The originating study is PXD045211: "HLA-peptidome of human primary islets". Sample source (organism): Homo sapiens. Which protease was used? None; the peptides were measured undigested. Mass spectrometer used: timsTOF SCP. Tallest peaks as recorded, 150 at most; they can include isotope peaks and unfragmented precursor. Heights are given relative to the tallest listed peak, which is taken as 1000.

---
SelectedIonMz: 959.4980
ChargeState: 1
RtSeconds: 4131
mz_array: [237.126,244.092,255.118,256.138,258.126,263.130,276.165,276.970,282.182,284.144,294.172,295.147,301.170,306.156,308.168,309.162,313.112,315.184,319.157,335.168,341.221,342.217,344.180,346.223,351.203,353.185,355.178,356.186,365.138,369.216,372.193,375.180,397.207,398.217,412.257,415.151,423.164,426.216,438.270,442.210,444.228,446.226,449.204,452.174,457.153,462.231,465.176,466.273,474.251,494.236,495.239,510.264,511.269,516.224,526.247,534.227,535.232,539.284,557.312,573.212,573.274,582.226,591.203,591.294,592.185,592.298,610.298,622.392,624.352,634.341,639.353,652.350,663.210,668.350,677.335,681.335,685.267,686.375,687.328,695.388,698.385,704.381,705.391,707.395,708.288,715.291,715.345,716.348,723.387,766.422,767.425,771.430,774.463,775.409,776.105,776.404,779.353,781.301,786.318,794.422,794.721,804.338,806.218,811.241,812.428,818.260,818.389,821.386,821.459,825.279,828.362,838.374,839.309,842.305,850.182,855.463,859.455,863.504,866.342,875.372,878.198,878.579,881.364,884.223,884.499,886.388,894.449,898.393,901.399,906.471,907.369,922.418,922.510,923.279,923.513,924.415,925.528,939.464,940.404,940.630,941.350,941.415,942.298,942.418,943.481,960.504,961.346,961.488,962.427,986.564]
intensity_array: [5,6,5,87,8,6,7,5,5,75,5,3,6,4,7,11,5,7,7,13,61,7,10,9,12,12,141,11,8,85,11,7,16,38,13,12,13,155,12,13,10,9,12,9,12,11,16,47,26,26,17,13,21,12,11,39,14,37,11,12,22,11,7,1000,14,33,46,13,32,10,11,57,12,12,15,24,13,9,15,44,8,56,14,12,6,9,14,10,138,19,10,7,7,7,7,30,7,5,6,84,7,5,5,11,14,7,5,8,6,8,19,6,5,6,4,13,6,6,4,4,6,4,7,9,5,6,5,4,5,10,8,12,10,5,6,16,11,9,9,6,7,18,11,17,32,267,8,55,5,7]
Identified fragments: 237.126 y2, 308.168 y3, 494.236 y4, 591.294 y5, 704.381 y6, 775.409 y7, 369.216 b4, 466.273 b5, 652.350 b6, 723.387 b7, 794.422 b8, 351.203 b4-H2O, 634.341 b6-H2O, 776.404 b8-H2O, 341.221 a4, 438.270 a5, 624.352 a6, 695.388 a7, 766.422 a8, 258.126 WA internal, 282.182 PAI internal, 284.144 PW internal, 355.178 PWA internal, 426.216 PWAA internal, 356.186 PWA internal M+1, 495.239 y4 M+1, 592.298 y5 M+1, 705.391 y6 M+1, 767.425 a8 M+1
Candidate peptides: {"SPAIPWAAF": 0.99}
PTMs: none; Formula: C48H66N10O11; Monoisotopic mass: 958.4913 Da; Matched intensity: 57%; Bonds covered: 7 of 8; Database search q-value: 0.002; From protein: Coiled-coil domain-containing protein 91 (CCDC91, Q7Z6B0); Protein positions: 26-34; Measured neutral mass: 958.491 Da; Order taken from the database: S1-P2